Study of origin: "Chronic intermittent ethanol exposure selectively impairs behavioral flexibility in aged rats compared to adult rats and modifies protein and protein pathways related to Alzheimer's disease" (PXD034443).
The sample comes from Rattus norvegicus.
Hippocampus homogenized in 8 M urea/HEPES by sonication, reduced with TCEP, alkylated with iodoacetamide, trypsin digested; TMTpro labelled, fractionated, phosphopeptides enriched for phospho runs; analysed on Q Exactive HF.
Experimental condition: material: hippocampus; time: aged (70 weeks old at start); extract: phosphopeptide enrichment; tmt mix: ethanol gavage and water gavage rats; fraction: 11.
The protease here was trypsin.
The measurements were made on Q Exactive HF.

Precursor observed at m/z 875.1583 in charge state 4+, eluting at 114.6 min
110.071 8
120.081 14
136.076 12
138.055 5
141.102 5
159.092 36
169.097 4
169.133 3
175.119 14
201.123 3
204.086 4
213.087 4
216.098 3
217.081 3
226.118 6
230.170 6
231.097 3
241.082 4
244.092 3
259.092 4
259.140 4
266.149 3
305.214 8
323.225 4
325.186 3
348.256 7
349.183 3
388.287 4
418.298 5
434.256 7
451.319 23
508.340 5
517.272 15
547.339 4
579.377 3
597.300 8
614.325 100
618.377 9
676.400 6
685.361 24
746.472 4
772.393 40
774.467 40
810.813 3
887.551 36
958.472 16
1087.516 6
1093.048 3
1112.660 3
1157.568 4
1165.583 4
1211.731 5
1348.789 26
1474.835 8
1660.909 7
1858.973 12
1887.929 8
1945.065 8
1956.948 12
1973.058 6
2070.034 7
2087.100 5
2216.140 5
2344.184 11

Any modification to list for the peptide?
Yes, modified as follows: a TMTpro tag on the N-terminus, phosphorylation on S12 and phosphorylation on S15.

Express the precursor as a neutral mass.
The neutral mass is 3496.604 Da, from (m/z − 1.00728) × 4.

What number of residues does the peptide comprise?
28 residues.

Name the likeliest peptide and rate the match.
#1 (tmtpro)-ELAGVLPQVHGS(ph)WES(ph)LNEEWSAPPASSR: 0.99

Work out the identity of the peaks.
614.325: y6, 774.467: b5, 772.393: y8, 887.551: b6, 159.092: Imm-W, 1348.789: b10, 685.361: y7, 958.472: y9, 517.272: y5, 175.119: y1, 1956.948: b15-H3PO4, 618.377: b3, 597.300: y6-NH3, 1474.835: b12-H3PO4, 305.214: intact tag, 1887.929: b14, 110.071: Imm-H, 434.256: b1, 1660.909: b13-H3PO4, 2070.034: b16-H3PO4, 226.118: PQ internal, 1087.516: y10, 141.102: AP-CO internal, 1211.731: b9, 259.092: EE internal, 547.339: b2, 259.140: y5^2, 746.472: a5, 241.082: EE-H2O internal, 169.097: AP internal, 349.183: y3, 266.149: APP internal, 244.092: NE internal, 1112.660: b8, 231.097: EE-CO internal, 216.098: NE-CO internal, 325.186: PQV internal